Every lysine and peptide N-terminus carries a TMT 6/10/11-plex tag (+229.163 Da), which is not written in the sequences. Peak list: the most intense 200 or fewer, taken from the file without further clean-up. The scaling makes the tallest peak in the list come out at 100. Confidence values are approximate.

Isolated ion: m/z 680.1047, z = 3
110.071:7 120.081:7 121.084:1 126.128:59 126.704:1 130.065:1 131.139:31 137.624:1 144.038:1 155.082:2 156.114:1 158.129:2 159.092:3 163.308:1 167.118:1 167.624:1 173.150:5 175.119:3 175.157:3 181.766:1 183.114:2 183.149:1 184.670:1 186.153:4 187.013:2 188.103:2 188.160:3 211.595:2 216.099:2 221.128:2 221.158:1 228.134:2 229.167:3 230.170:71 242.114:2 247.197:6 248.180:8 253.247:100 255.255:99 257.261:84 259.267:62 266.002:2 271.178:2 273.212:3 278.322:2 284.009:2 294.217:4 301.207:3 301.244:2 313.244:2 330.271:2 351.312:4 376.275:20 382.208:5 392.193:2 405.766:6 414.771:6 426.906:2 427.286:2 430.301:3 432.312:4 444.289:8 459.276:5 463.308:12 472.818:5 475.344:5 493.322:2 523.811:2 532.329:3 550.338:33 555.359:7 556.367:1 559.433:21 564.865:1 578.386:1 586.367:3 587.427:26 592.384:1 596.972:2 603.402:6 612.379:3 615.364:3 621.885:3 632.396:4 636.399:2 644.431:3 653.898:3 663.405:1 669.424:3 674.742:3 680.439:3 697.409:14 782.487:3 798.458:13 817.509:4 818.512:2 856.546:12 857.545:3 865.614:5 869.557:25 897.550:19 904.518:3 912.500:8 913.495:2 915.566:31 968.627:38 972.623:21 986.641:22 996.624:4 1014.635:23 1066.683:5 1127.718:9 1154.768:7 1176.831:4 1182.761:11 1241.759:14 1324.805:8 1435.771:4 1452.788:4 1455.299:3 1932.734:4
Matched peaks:
126.13,reporter ion
131.14,reporter ion
230.17,tag ion
273.21,a1
301.21,b1
376.28,y1
459.28,b3
475.34,y2
603.40,y3
615.36,b5
782.49,b12++
856.55,y6
857.55,y6 iso1
869.56,y13++
972.62,b6
1066.68,y8
1154.77,a8
1182.76,b8
Proposed sequence: AGTVGKPLPGVQVK
Estimated confidence: fairly confident
Competing matches: none
Mods: only the fixed ones | Precursor error: +0.2 ppm | Matched intensity: 25% | Bond coverage: 8 of 13 | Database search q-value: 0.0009 | Observed mass: 2037.292 Da | Residues whose order the peaks leave open: G2-T3, V4-G5, P7-L8, P9-V11

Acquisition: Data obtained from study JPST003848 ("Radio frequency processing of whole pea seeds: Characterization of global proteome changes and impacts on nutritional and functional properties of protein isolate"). The sample was prepared from Lathyrus oleraceus subsp. oleraceus. Conditions of this sample: material: seed protein isolate. Enzyme used for proteolysis: trypsin. The mass spectrometer used for acquisition was Q Exactive.